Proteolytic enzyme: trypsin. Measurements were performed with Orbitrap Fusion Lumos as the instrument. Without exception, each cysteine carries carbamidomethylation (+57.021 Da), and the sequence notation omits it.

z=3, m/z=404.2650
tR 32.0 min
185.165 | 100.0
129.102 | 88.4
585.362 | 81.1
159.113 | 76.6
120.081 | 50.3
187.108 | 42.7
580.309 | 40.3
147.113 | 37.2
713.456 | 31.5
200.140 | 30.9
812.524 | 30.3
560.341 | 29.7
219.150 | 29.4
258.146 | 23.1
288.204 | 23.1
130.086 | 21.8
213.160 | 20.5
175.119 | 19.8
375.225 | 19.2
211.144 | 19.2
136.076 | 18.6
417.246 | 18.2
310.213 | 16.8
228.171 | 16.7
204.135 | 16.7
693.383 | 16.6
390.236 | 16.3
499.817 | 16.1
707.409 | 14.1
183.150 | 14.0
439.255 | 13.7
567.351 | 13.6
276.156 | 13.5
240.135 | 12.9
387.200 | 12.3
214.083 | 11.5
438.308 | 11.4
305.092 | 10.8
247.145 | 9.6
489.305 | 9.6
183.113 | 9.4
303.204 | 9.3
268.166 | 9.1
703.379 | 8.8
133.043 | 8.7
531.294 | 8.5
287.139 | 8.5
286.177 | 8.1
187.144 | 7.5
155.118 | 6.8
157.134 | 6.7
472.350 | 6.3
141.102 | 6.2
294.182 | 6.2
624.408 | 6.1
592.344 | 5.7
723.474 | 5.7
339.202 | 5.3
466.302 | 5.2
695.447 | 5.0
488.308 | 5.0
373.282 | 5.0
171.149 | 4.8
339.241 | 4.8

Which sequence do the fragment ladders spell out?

The precursor, m/z 404.2650 with charge state 3+, has neutral mass 1209.773 Da.

y ladder from the C-terminus, baseline water + proton = 19.018:
y1 147.113: +128.095 = K
y2 276.156: +129.043 = E
y3 375.225: +99.069 = V
y4 488.308: +113.083 = L/I
y5 585.362: +97.054 = P
y6 713.456: +128.094 = K
y7 812.524: +99.068 = V
Last y ion to whole peptide (MH+): 398.26 = an open gap

b series, read from the N-terminus, beginning at a proton (1.007):
b2 213.160: +212.153 = a gap that could be L/I + V
b ion 723.474: +510.314 = an open gap

Given the precursor mass, the b ion at 213.160 and the y ion at 812.524 break bonds that are 186.10 apart: a gap that could be S + V

Together the steps give [212.153][186.10]VKPLVEK, with each open stretch written as its mass. I and L are not distinguished.

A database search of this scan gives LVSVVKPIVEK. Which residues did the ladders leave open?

Gap 212.153 -> LV (212.152)
Gap 186.10 -> SV (186.100)
Its calculated mass is 1209.770 Da, and the precursor gives 1209.773.

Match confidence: 99%
Annotated peaks: 147.11 y1 | 276.16 y2 | 375.23 y3 | 488.31 y4 | 585.36 y5 | 713.46 y6 | 812.52 y7 | 499.82 y9++ | 213.16 b2 | 723.47 b7 | 129.10 y1-H2O | 130.09 y1-NH3 | 258.15 y2-H2O | 567.35 y5-H2O | 695.45 y6-H2O | 185.17 a2 | 268.17 internal VSV-H2O | 286.18 internal VSV | 310.21 internal PIV | 339.24 internal KPI | 438.31 internal VKPI | 439.26 internal PIVE